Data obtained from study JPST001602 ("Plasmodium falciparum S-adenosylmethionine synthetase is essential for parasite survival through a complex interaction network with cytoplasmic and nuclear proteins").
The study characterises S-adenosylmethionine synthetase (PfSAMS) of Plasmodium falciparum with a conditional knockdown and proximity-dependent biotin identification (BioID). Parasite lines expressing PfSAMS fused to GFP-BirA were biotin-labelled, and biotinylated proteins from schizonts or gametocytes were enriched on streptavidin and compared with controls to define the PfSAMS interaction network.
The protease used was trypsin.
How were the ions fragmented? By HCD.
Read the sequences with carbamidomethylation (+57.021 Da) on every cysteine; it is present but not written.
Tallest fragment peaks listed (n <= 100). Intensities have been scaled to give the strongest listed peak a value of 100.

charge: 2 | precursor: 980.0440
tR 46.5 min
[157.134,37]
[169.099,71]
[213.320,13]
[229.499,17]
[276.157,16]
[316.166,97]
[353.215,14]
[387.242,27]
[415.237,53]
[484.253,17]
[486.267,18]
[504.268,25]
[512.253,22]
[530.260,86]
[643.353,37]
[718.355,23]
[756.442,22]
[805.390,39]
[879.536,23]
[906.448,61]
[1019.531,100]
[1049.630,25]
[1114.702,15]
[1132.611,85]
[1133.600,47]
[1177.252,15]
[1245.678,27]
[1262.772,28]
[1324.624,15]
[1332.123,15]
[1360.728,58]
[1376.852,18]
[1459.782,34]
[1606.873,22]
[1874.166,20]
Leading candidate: AIPAFVDIIITSDVVEEK
Estimated probability: 99%
Also possible: none close
Molecular formula: C90H147N19O29
Precursor mass error: +6.2 ppm
Cleavages seen: 11 of 17
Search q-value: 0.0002
Observed mass: 1958.073 Da
Specificity: one end was not made by the enzyme
Assignments: y2 276.157 | y4 504.268 | y6 718.355 | y7 805.390 | y8 906.448 | y9 1019.531 | y10 1132.611 | y11 1245.678 | y12 1360.728 | y13 1459.782 | y14 1606.873 | b4 353.215 | a2 157.134 | PA internal 169.099 | PAF internal 316.166 | PAFV internal 415.237 | PAFVD internal 530.260